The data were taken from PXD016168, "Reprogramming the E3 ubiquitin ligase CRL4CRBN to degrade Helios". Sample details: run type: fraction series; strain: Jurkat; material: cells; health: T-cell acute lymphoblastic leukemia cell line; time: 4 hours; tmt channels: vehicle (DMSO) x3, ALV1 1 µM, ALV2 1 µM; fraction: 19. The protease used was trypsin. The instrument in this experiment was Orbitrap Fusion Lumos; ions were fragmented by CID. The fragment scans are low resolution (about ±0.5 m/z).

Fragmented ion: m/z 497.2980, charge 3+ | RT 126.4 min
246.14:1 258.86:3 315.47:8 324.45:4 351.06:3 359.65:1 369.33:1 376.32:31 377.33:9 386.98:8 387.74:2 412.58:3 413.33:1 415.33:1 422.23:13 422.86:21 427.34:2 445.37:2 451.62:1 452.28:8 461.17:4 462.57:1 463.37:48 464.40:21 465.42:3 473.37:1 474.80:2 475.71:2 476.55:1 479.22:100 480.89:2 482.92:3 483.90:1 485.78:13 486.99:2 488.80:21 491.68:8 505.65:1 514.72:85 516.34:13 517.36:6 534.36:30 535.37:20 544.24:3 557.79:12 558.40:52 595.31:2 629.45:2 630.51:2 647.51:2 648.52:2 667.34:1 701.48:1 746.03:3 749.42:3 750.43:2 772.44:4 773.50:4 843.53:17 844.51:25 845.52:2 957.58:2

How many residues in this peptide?
Length: 10 residues.

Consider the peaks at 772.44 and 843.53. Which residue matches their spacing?
Between the peaks lies a gap of 71.09, matching alanine (A), for which the residue mass is 71.04.

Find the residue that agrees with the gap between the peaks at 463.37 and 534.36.
Observed difference: 70.99. Matching residue: alanine (A). Residue mass: 71.04.

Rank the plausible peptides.
[TMT6plex]-PTSWAAIASK[TMT6plex], 90%

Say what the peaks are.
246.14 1 none
258.86 3 none
315.47 8 none
324.45 4 y4^2
351.06 3 none
359.65 1 none
369.33 1 none
376.32 31 y1
377.33 9 y1+i
386.98 8 none
387.74 2 none
412.58 3 none
413.33 1 none
415.33 1 none
422.23 13 b6^2
422.86 21 none
427.34 2 none
445.37 2 none
451.62 1 none
452.28 8 none
461.17 4 none
462.57 1 none
463.37 48 y2
464.40 21 none
465.42 3 none
473.37 1 none
474.80 2 none
475.71 2 none
476.55 1 none
479.22 100 b7^2
480.89 2 none
482.92 3 none
483.90 1 none
485.78 13 none
486.99 2 none
488.80 21 none
491.68 8 precursor-H2O^3
505.65 1 none
514.72 85 b8^2
516.34 13 y3-H2O
517.36 6 none
534.36 30 y3
535.37 20 none
544.24 3 none
557.79 12 b9^2
558.40 52 none
595.31 2 none
629.45 2 y4-H2O
630.51 2 y4-NH3
647.51 2 y4
648.52 2 none
667.34 1 none
701.48 1 none
746.03 3 none
749.42 3 none
750.43 2 none
772.44 4 b5
773.50 4 none
843.53 17 b6
844.51 25 none
845.52 2 none
957.58 2 none

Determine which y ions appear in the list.
y1, y2, y3 and y4.

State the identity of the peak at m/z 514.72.
mz=514.72; ion=b8^2; description=the first 8 residues (PTSWAAIA), charge 2+